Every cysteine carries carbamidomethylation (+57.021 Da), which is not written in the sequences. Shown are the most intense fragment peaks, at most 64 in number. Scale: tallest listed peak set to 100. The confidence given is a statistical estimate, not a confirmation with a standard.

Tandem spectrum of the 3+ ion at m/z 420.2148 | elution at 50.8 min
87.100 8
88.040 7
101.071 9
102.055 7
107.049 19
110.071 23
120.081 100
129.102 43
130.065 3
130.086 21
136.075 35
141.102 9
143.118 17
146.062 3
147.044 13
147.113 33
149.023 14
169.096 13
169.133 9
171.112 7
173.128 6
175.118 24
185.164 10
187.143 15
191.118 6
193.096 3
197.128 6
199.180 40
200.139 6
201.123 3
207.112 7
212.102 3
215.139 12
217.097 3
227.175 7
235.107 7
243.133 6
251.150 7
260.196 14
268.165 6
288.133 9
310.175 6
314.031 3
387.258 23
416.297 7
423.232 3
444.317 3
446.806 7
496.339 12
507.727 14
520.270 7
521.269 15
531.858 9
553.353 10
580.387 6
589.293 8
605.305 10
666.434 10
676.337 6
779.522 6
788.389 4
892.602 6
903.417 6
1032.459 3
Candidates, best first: {"LIEDDFEHLK": "99%"}
Mods: none; Chemical formula: C57H87N13O19; Calculated monoisotopic mass: 1257.6241 Da; Error: -1.2 ppm; Order not fixed by the main ion series: D5-H8
Peak identities:
ion	m/z
imm(F)	120.081
y1-18	129.102
a2	199.180
y1	147.113
imm(H)	110.071
y1-17	130.086
y8-18^2+	507.727
y2	260.196
b2	227.175
imm(D)	88.040
imm(E)	102.055
y7	903.417
y6	788.389
y8	1032.459

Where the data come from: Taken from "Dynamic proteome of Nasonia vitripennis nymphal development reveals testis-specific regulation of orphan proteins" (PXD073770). Sample source (organism): Nasonia vitripennis. The proteins had been digested by trypsin. Instrument for these spectra: Q Exactive HF.